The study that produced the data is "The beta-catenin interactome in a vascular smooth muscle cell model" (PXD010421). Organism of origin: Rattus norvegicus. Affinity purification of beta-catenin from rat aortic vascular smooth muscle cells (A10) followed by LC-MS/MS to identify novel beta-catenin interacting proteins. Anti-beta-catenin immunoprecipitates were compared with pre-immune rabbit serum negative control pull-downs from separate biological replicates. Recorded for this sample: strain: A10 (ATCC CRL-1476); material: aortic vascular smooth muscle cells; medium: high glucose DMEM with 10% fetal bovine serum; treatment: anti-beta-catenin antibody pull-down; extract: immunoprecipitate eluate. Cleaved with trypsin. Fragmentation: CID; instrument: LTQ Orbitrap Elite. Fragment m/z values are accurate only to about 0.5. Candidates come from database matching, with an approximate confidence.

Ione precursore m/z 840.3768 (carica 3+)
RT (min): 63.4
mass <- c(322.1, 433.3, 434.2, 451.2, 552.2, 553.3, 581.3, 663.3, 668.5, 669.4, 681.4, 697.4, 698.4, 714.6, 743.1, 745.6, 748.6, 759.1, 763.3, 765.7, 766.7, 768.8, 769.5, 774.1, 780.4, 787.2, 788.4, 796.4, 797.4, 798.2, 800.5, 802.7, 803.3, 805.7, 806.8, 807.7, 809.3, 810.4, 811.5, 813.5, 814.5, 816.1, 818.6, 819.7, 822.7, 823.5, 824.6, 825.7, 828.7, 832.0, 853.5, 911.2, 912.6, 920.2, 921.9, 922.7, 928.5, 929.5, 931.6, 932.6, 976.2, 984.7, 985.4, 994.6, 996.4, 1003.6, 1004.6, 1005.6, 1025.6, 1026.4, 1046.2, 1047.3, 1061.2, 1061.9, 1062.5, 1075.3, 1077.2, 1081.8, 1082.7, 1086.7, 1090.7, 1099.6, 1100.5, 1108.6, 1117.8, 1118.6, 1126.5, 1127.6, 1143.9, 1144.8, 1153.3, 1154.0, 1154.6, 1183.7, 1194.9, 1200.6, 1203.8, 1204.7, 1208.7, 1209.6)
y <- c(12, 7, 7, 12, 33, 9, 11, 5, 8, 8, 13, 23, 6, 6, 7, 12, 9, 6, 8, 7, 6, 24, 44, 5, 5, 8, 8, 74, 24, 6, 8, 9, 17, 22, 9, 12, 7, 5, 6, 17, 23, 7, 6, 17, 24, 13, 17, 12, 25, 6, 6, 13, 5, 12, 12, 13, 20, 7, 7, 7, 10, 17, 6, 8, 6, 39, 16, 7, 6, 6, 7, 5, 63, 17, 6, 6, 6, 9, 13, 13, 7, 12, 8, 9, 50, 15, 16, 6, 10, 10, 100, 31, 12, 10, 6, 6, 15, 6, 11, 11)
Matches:
- LTALDYHNPTGFNC(triox)KDETEFR (85%)
- anything else (15%)
Mods: trioxidation on C14 | Molecular formula: C108H159N29O39S | Error: +0.6 ppm | Cleavages seen: 16 of 20 | Observed mass: 2518.109 Da
Interpreted peaks:
322.1: y2+
433.3: y3-H2O+
434.2: y3-NH3+
451.2: y3+
552.2: y4+
553.3: y4+ isotope
681.4: y5+
697.4: y11++
745.6: y18+++
796.4: y6+ or y13++
814.5: b7+
920.2: b16++
921.9: y15++
928.5: b8+
929.5: b8+ isotope
984.7: b17++
1003.6: y16++
1025.6: b9+
1061.2: y17++
1075.3: y8+
1099.6: b19++
1108.6: b10-H2O+ or y18-H2O++
1117.8: y18++
1126.5: b10+
1127.6: b10+ isotope
1153.3: y19++
1183.7: b11+
1203.8: y20++